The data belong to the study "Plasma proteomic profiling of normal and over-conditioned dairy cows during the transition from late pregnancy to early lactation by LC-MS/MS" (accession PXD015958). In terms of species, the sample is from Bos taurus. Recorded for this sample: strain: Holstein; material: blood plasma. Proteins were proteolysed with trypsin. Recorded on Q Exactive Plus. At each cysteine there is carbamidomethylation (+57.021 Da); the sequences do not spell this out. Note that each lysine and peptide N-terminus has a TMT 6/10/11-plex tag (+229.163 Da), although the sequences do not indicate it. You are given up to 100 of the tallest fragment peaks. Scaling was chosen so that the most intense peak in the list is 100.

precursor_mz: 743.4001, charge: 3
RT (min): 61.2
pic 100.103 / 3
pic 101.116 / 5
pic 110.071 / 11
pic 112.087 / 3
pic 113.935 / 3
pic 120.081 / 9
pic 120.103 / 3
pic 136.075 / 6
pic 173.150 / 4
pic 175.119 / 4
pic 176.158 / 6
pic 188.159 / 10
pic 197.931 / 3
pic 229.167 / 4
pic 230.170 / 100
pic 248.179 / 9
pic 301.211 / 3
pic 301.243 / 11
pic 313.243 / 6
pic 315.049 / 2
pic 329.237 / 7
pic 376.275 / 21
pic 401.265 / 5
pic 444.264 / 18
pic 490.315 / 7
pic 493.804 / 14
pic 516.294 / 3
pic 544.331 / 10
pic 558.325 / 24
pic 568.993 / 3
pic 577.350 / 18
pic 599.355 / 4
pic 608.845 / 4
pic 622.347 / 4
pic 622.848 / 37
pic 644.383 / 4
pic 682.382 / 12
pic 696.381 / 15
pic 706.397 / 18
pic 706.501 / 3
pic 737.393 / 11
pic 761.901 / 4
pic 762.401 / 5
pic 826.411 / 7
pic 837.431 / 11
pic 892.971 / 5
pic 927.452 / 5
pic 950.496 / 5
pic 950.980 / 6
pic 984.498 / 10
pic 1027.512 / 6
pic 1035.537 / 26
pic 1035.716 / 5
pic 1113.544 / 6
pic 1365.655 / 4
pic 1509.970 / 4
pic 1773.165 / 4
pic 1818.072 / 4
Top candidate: VDKANEEFMESNK, very high, 99%
Modified residues: only the fixed ones; Chemical formula: C88[13C]12H161N20[15N]3O31S; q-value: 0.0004; Protein: ferroxidase (CP, A0AAA9T0U0); Measured neutral mass: 2227.178 Da; Residues the ladder does not order: A4-N5
Peak annotations: 120.08: immonium F, 230.17: whole tag, 301.24: a1, 329.24: b1, 376.28: y1, 401.27: b3++, 444.26: b2, 490.32: y2, 493.80: b5++, 544.33: int DKA, 558.33: b6++, 577.35: y3, 622.85: b7++, 696.38: b8++, 706.40: y4, 737.39: precursor-H2O+++, 761.90: b9++, 762.40: b9++ iso1, 837.43: y5, 892.97: y11++, 984.50: y6, 1113.54: y7